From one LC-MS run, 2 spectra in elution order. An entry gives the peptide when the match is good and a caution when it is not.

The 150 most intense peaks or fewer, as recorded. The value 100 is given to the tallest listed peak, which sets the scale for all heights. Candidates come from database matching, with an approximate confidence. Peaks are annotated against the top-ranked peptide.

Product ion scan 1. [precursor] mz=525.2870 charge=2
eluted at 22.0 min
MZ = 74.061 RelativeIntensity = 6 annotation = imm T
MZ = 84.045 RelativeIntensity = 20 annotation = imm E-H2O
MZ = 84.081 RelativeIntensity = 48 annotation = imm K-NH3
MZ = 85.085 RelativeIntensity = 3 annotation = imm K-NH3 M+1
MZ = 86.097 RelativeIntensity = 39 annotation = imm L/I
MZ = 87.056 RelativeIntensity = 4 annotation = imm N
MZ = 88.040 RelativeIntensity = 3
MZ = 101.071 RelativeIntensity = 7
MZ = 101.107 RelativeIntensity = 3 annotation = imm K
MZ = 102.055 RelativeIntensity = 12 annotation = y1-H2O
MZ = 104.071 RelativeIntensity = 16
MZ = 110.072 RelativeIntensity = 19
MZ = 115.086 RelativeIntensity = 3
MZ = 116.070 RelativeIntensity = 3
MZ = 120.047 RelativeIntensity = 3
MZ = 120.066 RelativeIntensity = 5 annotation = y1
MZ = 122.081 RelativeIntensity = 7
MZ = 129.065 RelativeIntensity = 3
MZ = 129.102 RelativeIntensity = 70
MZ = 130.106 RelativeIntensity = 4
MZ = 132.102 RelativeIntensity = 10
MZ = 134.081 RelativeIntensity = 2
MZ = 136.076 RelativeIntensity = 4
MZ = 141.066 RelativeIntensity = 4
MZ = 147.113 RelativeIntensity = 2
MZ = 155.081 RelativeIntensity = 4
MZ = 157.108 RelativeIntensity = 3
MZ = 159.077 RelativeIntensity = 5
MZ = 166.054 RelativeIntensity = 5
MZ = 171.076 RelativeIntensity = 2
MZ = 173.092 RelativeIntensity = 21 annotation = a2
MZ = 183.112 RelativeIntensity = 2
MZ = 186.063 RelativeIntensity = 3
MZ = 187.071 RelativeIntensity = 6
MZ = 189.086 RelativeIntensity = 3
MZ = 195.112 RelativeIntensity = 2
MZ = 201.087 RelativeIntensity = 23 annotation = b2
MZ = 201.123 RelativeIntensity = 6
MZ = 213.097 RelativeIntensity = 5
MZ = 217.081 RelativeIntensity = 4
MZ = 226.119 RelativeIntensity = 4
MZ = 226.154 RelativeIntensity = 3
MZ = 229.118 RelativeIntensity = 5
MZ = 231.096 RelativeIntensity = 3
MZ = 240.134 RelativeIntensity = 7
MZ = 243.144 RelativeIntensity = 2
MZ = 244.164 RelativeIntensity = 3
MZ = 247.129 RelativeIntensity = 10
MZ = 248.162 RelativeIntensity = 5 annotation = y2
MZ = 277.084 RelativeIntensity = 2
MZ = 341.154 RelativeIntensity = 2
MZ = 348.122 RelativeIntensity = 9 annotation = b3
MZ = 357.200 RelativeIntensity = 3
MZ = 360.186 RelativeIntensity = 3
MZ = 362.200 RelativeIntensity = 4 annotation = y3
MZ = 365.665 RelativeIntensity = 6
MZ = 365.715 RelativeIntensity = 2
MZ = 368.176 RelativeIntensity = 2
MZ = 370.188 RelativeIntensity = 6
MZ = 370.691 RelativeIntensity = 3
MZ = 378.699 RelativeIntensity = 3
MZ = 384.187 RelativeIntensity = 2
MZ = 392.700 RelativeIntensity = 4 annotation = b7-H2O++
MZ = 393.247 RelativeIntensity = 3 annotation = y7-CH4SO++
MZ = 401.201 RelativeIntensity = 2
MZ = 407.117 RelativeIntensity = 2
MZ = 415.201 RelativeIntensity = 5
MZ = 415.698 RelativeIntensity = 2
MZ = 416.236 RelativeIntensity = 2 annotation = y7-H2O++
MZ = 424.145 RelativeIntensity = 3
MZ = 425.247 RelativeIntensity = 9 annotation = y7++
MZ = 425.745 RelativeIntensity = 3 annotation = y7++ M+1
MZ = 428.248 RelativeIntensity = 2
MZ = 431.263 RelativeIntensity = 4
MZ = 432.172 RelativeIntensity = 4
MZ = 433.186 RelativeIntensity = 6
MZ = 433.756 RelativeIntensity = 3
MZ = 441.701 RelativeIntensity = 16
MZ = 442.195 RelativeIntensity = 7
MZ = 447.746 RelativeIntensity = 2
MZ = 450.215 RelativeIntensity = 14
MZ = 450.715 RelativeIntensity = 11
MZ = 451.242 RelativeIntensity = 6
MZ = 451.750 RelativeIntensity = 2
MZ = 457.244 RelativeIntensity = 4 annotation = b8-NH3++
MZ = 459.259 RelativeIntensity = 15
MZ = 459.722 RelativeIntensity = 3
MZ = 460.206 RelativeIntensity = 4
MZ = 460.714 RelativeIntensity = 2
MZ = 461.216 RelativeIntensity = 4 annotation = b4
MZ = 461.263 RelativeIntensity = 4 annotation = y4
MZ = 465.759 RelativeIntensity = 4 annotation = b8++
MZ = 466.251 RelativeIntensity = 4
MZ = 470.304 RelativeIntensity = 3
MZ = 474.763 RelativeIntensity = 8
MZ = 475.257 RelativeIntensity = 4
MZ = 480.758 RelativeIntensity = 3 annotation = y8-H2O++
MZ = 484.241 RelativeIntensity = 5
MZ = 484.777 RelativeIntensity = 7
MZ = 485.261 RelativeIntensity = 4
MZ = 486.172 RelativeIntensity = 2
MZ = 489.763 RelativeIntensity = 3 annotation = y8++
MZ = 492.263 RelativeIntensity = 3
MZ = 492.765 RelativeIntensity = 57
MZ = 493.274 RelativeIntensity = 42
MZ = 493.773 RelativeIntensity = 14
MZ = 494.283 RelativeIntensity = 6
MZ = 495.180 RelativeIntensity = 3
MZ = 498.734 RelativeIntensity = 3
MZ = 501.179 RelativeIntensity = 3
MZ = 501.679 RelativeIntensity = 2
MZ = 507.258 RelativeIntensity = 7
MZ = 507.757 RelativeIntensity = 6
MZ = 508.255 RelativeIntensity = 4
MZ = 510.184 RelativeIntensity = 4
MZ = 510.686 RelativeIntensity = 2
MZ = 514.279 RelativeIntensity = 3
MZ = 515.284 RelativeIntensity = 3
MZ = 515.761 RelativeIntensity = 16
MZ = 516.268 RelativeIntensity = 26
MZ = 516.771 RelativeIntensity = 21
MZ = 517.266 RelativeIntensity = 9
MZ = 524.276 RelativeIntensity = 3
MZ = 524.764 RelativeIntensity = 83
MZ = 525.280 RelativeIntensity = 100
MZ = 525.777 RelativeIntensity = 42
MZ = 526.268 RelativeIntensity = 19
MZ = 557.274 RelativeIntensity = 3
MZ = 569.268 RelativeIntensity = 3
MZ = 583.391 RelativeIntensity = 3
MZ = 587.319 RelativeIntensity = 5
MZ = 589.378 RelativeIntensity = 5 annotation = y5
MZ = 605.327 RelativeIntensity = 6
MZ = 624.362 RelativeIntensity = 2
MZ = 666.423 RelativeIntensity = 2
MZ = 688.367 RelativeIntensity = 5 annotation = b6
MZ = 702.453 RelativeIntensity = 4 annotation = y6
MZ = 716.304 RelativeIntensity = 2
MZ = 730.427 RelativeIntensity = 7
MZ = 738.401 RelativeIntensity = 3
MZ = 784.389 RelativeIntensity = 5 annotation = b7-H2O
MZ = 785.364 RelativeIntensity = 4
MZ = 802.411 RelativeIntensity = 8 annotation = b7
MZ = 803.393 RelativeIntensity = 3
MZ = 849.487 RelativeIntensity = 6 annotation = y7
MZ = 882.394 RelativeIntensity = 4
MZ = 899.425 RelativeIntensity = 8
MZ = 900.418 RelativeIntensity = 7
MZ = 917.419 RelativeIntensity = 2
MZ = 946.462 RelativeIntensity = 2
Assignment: AEM[+15.9949]LKVNKT
Est. probability: 0.99

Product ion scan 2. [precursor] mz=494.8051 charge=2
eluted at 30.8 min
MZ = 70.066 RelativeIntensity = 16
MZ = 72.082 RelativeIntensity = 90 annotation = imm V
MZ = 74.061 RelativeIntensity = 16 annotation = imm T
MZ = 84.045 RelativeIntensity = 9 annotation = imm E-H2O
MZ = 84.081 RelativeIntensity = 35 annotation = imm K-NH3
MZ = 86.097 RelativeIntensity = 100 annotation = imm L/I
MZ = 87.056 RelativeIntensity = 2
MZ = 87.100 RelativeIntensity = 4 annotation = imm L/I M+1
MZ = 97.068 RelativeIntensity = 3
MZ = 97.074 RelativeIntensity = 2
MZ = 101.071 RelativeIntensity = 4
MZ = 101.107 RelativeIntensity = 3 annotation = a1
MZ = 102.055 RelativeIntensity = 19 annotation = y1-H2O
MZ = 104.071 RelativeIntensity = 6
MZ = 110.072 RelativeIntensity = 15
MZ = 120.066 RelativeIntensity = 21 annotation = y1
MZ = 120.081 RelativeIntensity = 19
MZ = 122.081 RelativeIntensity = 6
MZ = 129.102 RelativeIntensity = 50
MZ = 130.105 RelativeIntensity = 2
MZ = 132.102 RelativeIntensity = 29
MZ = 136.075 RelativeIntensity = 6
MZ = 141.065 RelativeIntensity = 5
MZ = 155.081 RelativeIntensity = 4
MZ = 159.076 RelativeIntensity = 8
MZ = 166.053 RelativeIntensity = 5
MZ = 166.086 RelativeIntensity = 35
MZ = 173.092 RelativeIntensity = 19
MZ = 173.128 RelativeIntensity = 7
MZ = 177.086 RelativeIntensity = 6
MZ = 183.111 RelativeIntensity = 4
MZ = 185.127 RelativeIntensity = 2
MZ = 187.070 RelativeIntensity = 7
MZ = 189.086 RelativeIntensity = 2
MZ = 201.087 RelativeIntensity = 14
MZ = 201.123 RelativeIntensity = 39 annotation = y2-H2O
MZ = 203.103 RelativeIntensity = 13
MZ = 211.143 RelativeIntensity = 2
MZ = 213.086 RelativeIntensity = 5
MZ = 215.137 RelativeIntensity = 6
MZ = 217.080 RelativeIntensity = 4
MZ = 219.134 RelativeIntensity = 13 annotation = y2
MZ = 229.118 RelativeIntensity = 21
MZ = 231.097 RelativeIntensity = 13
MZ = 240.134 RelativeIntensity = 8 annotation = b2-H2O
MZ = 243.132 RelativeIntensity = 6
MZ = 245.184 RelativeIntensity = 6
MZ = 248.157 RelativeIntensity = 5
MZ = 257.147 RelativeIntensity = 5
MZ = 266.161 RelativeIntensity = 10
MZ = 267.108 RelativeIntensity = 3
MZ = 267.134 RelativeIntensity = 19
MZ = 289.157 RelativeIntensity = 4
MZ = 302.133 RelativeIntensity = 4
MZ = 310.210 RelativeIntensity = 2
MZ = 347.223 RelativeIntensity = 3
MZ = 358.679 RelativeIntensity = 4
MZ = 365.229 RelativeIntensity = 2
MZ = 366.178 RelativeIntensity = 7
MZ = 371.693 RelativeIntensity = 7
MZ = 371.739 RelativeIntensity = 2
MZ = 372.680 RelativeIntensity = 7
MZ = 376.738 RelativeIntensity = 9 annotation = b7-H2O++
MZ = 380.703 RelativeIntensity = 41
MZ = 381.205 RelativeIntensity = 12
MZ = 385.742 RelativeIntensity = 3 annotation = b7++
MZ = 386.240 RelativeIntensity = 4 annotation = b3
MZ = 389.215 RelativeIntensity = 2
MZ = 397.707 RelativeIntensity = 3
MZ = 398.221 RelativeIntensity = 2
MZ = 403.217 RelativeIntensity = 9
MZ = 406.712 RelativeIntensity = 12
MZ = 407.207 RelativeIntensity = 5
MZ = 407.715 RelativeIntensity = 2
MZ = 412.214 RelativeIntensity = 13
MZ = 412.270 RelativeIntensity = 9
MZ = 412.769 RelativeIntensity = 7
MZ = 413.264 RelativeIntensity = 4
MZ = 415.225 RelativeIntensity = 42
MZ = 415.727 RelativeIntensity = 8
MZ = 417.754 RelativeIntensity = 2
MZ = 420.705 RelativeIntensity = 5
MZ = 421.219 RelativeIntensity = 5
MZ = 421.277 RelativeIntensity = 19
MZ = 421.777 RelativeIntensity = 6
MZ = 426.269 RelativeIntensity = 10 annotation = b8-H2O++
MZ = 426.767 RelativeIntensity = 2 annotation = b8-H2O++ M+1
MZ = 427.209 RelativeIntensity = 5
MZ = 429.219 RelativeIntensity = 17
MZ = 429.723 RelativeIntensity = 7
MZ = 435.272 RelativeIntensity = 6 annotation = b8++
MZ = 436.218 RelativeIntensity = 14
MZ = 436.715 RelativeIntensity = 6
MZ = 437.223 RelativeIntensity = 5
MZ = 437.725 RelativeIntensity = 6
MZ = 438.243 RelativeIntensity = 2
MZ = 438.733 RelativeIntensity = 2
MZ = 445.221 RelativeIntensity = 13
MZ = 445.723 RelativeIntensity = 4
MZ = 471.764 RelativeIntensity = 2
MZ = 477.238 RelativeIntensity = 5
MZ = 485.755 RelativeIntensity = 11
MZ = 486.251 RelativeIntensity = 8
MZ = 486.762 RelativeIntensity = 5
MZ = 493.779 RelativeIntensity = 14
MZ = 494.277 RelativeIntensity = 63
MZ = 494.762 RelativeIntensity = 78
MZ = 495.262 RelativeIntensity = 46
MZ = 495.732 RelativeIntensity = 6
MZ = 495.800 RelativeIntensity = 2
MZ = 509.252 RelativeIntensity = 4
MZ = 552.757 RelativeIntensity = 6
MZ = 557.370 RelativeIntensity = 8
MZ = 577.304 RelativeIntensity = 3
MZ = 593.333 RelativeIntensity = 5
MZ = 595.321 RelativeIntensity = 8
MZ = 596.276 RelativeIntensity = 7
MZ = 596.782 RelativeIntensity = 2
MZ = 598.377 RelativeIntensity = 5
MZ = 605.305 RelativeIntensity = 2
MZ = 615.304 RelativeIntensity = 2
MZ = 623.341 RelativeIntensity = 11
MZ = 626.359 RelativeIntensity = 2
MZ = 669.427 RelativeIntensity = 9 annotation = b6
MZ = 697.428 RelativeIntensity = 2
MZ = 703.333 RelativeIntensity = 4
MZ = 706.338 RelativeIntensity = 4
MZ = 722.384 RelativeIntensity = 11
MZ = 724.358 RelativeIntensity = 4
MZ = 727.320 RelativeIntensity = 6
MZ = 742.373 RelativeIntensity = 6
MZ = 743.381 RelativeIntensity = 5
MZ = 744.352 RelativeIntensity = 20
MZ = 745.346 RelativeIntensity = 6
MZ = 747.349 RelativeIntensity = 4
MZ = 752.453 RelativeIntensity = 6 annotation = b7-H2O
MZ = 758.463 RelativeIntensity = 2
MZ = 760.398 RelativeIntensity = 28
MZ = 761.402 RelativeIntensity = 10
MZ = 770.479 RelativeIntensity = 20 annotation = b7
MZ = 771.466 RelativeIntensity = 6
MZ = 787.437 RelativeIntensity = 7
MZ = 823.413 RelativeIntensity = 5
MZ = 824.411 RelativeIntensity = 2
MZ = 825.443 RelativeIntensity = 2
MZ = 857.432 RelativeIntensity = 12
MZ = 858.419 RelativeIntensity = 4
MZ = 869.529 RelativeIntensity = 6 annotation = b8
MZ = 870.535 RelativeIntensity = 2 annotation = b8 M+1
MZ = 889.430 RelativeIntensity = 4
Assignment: KEKVLATVT
Est. probability: 0.35
Competing matches: other - 0.65
Probable second peptide in the scan: VEHKVETF (2+), giving 166.086 -> y1, 229.118 -> b2, 267.134 -> y2, 366.178 -> b3, 623.341 -> y5, 722.384 -> b6, 760.398 -> y6

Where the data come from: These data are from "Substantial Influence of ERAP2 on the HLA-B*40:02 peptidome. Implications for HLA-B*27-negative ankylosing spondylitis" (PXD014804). The sample comes from Homo sapiens. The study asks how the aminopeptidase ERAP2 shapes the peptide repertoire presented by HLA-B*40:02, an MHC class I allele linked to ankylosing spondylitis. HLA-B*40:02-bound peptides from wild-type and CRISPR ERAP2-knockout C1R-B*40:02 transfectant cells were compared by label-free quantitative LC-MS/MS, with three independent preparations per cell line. Sample conditions: strain: HMy2.C1R transfected with HLA-B*40:02; material: B lymphoblastoid cells; extract: HLA class I-bound peptides (W6/32 immunoaffinity, acid elution). Data were acquired on peptides that had not been treated with a protease. The peptide ions were fragmented by HCD; the mass spectrometer was Q Exactive.